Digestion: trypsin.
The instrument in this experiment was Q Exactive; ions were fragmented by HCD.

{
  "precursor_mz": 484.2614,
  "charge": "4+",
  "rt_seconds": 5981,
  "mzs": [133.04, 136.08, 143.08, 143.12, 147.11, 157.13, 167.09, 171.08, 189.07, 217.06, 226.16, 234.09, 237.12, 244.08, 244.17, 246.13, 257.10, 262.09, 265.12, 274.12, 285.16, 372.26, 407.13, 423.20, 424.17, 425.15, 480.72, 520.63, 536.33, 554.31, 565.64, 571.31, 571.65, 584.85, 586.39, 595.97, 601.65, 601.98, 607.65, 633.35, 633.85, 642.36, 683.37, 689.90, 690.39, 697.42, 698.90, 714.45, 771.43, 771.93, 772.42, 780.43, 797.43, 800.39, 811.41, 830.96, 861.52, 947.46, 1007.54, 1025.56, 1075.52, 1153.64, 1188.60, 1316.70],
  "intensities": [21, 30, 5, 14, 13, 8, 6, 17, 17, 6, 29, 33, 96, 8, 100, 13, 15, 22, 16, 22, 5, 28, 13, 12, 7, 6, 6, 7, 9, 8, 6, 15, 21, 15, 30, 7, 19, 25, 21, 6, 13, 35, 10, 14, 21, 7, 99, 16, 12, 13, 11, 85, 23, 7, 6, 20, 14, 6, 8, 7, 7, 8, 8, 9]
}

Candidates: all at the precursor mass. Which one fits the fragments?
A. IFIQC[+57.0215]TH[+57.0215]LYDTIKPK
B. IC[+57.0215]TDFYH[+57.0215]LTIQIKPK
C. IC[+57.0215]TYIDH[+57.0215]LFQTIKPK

C fits best. Matched b and y ion counts: 5 for A, 9 for B and 16 for C.

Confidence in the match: 85%
Explained peaks:
133.04: C(cam) immonium
136.08: Y immonium
147.11: y(1)
226.16: y(2)-H2O
234.09: int. C[+57.0215]T-CO
237.12: int. TY-CO
244.08: int. C[+57.0215]T-H2O
244.17: y(2)
246.13: a(2)
262.09: int. C[+57.0215]T
265.12: int. TY
274.12: b(2)
372.26: y(3)
423.20: int. IDH[+57.0215]
425.15: int. C[+57.0215]TY
480.72: b(7)²⁺
520.63: y(12)³⁺
554.31: y(13)³⁺
584.85: y(9)²⁺
586.39: y(5)
607.65: y(14)³⁺
633.35: y(10)-H2O²⁺
633.85: y(10)-NH3²⁺
642.36: y(10)²⁺
689.90: y(11)-H2O²⁺
690.39: y(11)-NH3²⁺
697.42: y(6)-NH3
698.90: y(11)²⁺
714.45: y(6)
771.43: y(12)-H2O²⁺
771.93: y(12)-NH3²⁺
780.43: y(12)²⁺
830.96: y(13)²⁺
861.52: y(7)